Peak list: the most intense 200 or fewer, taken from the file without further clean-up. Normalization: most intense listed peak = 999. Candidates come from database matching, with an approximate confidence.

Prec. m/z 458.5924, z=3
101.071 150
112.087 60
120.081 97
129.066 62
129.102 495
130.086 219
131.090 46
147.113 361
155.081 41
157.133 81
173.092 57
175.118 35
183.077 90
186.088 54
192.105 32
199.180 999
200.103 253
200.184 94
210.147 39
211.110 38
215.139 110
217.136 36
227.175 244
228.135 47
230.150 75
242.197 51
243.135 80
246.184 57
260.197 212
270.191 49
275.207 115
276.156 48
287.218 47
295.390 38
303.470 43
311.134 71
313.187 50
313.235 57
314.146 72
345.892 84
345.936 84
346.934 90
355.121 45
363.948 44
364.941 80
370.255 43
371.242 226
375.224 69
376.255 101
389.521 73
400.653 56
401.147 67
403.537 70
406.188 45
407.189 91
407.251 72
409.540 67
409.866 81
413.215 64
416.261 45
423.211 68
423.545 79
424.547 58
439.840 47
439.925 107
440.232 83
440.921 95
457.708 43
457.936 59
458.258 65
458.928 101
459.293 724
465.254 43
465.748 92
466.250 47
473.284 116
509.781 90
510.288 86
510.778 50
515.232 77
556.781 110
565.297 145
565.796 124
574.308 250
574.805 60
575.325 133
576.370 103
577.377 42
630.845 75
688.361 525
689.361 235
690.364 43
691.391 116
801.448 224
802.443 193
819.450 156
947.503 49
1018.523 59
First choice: LLEAQQDSITKK (prob. 99%)
PTMs: none
Monoisotopic mass: 1372.7562 Da
Precursor mass error: -0.6 ppm
Share of listed intensity explained: 41%
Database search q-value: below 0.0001
Species: Bacillus atrophaeus
Neutral mass: 1372.755 Da
Fragment assignments: 101.07: Imm-Q; 129.10: y1-18; 130.09: y1-17; 131.09: y1-17 M+1; 147.11: y1; 199.18: a2; 200.18: a2 M+1; 227.18: b2; 275.21: y2; 376.26: y3; 465.25: y8-18(2+); 465.75: y8-17(2+); 466.25: y8-17(2+) M+1; 509.78: y9(2+); 510.29: y9(2+) M+1; 565.30: y10-18(2+); 565.80: y10-18(2+) M+1; 574.31: y10(2+); 574.81: y10(2+) M+1; 576.37: y5; 577.38: y5 M+1; 630.85: y11(2+); 691.39: y6; 801.45: y7-18; 819.45: y7; 947.50: y8

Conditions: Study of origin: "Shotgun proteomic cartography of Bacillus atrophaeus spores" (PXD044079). Species of origin: Bacillus atrophaeus ATCC 9372. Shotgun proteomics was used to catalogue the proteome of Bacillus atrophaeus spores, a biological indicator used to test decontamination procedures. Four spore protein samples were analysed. Sample conditions: strain: ATCC 9372; material: spores; extract: SDS-PAGE single band, trypsin digest. The protein sample was treated with trypsin for digestion. Instrument: Q Exactive HF.